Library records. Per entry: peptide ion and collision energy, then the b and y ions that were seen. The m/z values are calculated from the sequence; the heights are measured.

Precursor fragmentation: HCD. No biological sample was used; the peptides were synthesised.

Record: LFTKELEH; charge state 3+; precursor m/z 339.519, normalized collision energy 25
156.08 46 y1
261.16 3 b2
285.12 12 y2
328.17 23 y5++
378.70 61 y6++
398.20 10 y3
452.23 100 y7++
527.25 33 y4
619.34 4 b5
655.34 35 y5
756.39 15 y6

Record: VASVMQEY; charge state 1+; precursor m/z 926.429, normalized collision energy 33
171.11 39 b2
182.08 76 y1
258.14 100 b3
311.12 15 y2
357.21 42 b4
439.18 26 y3
488.25 16 b5
570.22 19 y4
616.31 13 b6
745.35 10 b7

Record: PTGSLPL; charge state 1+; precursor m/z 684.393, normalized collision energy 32
199.11 24 b2
229.15 90 y2
256.13 24 b3
342.24 15 y3
343.16 100 b4
456.25 79 b5
553.30 8 b6

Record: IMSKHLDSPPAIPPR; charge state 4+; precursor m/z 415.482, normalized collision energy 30
175.12 49 y1
185.12 17 y3++
245.13 9 b2
272.17 24 y2
369.22 100 y3
456.73 9 b8++
482.31 6 y4
505.26 21 b9++
553.35 6 y5
553.79 7 b10++
589.31 14 b11++
912.46 2 b8

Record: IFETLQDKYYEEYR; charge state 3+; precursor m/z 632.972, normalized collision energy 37
175.12 21 y1
261.16 29 b2
338.18 66 y2
467.22 23 y3
491.25 3 b4
525.75 9 y7++
583.26 3 y8++
596.27 29 y4
647.29 6 y9++
703.83 13 y10++
754.36 18 y11++
759.33 66 y5
818.88 20 y12++
892.41 16 y13++
922.39 100 y6
1050.49 57 y7
1165.52 67 y8
1293.57 33 y9
1406.66 4 y10
1507.71 5 y11

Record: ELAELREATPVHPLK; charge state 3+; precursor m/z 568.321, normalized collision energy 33
147.11 24 y1
243.13 16 b2
247.66 4 y4++
260.20 8 y2
297.19 2 y5++
314.17 3 b3
345.72 35 y6++
357.25 88 y3
494.31 21 y4
574.33 10 y10++
593.38 9 y5
630.87 41 y11++
690.43 73 y6
695.40 38 y12++
712.40 1 b6
730.91 100 y13++
787.46 10 y14++
791.48 7 y7
912.48 2 b8
991.56 3 y9
1013.53 2 b9
1209.65 2 b11

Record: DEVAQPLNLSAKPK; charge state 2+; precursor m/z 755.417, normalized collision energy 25
244.17 13 y2
245.08 30 b2
344.15 39 b3
415.18 26 b4
484.30 4 y9++
543.24 13 b5
548.33 9 y10++
583.85 17 y11++
633.38 13 y12++
967.59 100 y9
1095.65 13 y10
1166.69 17 y11

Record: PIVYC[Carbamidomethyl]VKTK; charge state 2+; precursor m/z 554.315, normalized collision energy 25
147.11 39 y1
211.14 61 b2
248.16 8 y2
310.21 24 b3
376.26 4 y3
449.25 7 y7++
473.28 4 b4
475.32 4 y4
481.26 5 b8++
505.79 4 y8++
635.35 10 y5
732.37 6 b6
798.42 43 y6
860.47 12 b7
897.49 100 y7
961.52 6 b8
1010.57 17 y8

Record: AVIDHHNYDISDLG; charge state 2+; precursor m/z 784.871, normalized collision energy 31
171.11 17 b2
189.12 19 y2
284.20 3 b3
304.15 2 y3
391.18 2 y4
394.20 6 b7++
475.73 7 b8++
533.24 100 b9++
536.28 6 b5
589.78 14 b10++
633.30 10 b11++
643.28 2 y11++
673.34 12 b6
690.81 48 b12++
787.38 12 b7
950.45 6 b8
1065.47 29 b9
1178.56 9 b10
1380.62 10 b12

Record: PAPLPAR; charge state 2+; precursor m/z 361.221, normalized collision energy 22
169.10 40 b2
175.12 2 y1
266.15 1 b3
277.18 71 y5++
312.70 5 y6++
343.21 30 y3
456.29 4 y4
553.35 100 y5
624.38 12 y6

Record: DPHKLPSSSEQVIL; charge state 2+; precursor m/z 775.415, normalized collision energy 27
245.19 11 y2
350.15 3 b3
478.24 2 b4
539.76 3 b10++
591.32 8 b5
603.79 48 b11++
653.33 67 b12++
669.37 11 y12++
709.87 23 b13++
717.90 19 y13++
775.41 100 b7
959.50 4 y9
1078.52 2 b10
1200.68 2 y11
1206.57 3 b11
1305.64 3 b12

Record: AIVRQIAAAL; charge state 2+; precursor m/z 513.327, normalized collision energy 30
132.10 40 y1
185.13 9 b2
203.14 48 y2
274.18 5 y3
284.68 2 b5++
341.22 11 b6++
345.21 2 y4
376.74 21 b7++
412.26 10 b8++
440.30 3 b4
568.36 10 b5
681.44 22 b6
742.46 3 y7
752.48 48 b7
823.51 100 b8
841.53 11 y8
894.55 49 b9

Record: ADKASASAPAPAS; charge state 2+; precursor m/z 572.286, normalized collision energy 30
106.05 2 y1
177.09 2 y2
274.14 100 y3
315.17 2 b3
345.18 3 y4
386.20 4 b4
400.20 6 b9++
435.72 5 b10++
442.23 16 y5
473.24 4 b5
484.25 10 b11++
513.27 4 y6
519.76 3 b12++
544.27 7 b6
631.30 5 b7
702.34 19 b8
799.39 5 b9
870.43 43 b10